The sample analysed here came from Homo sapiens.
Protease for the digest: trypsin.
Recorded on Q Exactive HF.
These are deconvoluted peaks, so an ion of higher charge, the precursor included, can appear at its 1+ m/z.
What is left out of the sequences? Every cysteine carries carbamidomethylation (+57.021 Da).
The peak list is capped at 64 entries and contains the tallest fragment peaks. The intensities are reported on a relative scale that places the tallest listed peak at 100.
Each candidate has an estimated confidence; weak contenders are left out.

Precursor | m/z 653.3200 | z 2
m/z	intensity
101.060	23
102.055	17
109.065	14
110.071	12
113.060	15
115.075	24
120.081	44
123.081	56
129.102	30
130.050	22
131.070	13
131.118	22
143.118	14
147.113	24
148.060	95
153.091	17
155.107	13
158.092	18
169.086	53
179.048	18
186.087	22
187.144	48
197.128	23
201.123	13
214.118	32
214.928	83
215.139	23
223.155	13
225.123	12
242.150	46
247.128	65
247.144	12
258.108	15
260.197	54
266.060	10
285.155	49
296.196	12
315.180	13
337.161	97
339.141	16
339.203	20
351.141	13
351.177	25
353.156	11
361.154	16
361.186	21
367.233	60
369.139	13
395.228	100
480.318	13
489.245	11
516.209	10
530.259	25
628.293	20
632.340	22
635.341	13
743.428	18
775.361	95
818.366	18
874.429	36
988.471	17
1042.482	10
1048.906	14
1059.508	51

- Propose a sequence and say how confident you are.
  * LQEEQFVNAVE, probability 99%

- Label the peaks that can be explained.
  148.060 [y1 +E], 247.128 [y2 +V], 242.150 [b2 +LQ], 628.293 [b5 +EEQ], 775.361 [b6 +F], 874.429 [b7 +V], 988.471 [b8 +N], 1059.508 [b9 +A], 130.050 [y1-H2O], 225.123 [b2-NH3], 1042.482 [b9-NH3], 285.155 [internal VNA], 361.186 [internal FVN], 489.245 [internal QFVN], 102.055 [immonium E], 120.081 [immonium F]

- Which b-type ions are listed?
  b2, b5, b6, b7, b8 and b9.